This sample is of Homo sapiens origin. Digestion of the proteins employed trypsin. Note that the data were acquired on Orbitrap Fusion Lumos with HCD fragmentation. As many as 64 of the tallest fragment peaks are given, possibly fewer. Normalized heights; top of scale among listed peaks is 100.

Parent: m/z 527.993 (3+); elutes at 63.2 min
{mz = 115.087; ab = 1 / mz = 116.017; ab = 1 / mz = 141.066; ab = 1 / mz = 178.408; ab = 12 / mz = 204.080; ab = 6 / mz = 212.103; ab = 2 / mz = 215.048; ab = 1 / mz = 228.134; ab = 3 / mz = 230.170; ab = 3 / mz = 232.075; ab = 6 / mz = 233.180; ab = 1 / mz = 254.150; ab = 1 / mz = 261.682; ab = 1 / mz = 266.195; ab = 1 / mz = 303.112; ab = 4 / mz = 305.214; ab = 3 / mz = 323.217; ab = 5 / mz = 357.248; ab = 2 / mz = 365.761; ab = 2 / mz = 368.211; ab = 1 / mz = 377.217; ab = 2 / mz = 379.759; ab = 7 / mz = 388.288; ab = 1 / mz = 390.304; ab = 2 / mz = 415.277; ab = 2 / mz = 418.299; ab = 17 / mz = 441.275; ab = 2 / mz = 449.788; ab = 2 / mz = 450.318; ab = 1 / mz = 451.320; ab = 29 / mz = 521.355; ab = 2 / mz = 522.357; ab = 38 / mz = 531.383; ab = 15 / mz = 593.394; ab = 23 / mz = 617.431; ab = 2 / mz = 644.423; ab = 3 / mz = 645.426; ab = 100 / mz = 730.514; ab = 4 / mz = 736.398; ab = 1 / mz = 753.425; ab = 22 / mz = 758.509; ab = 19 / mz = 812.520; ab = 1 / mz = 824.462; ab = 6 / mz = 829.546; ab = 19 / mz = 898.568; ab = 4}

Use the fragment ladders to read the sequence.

The precursor ion at m/z 527.993 carries charge 3+, so its neutral mass is 1580.957 Da.

y ladder (C-terminus first), start = water + proton (19.018):
y1 451.320: +432.302 = K(+304.21)
y2 522.357: +71.037 = A
y3 593.394: +71.037 = A
y4 753.425: +160.031 = C(+57.02)
y5 824.462: +71.037 = A
Whole peptide (MH+) minus the last y ion: 757.50 = residues left unassigned

Here is the b series, read from the N-terminus and starting from a proton (1.007):
b1 418.299: +417.292 = L/I with the terminal +304.21
b2 531.383: +113.084 = L/I
b3 645.426: +114.043 = N
b4 758.509: +113.083 = L/I
b5 829.546: +71.037 = A

Answer: the peptide is (tmtpro)-LLNIAC(cam)AAK(tmtpro), with calculated mass 1580.957 Da. The mass differences alone cannot distinguish L from I.

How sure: 99%
Annotated peaks: {"int AC(cam)-CO": 204.08, "int LN": 228.13, "int AC(cam)": 232.08, "y2++": 261.68, "int AC(cam)A": 303.11, "intact tag": 305.21, "y4++": 377.22, "a1": 390.30, "b1": 418.30, "y1": 451.32, "y2": 522.36, "b2": 531.38, "y3": 593.39, "a3": 617.43, "b3": 645.43, "a4": 730.51, "y4-NH3": 736.40, "y4": 753.43, "b4": 758.51, "b5-NH3": 812.52, "y5": 824.46, "b5": 829.55}